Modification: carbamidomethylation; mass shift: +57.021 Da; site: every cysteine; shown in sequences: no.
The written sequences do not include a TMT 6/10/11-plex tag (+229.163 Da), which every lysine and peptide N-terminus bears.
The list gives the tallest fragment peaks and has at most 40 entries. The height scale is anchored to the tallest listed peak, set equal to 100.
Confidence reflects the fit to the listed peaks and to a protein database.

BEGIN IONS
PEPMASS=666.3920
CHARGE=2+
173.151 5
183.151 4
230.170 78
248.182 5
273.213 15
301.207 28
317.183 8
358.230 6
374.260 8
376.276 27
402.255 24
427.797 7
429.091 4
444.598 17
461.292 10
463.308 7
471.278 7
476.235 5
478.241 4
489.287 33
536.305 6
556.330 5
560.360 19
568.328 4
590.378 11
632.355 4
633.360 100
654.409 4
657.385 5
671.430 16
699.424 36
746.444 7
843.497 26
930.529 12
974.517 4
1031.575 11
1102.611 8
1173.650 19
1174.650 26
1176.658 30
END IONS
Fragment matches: y1 = 376.276, y2 = 536.305, y3 = 633.360, y4 = 746.444, y5 = 843.497, y6 = 930.529, y7 = 1031.575, b1 = 301.207, b2 = 402.255, b3 = 489.287, b5 = 699.424, b3-H2O = 471.278, b4-H2O = 568.328, a1 = 273.213, a2 = 374.260, a3 = 461.292, a5 = 671.430, parent-H2O^2 = 657.385, tag ion = 230.170
Putative peptide: ATSPLPCK, firm, 99%
Modified residues: only the fixed ones | Mass error: +0.7 ppm | Explained intensity: 69% | Bonds covered: 7 of 7 | Taxon: Rattus norvegicus | Order not fixed by the main ion series: none

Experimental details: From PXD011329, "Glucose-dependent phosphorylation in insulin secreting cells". Species of origin: Rattus norvegicus. Experimental condition: strain: INS-1E; material: cell lysate; medium: Krebs-Ringer bicarbonate HEPES buffer; multiplexed conditions: high glucose 16.7 mM and low glucose 2.5 mM at 5, 30 and 60 min. The protease here was trypsin. Spectra were acquired on LTQ Orbitrap Elite.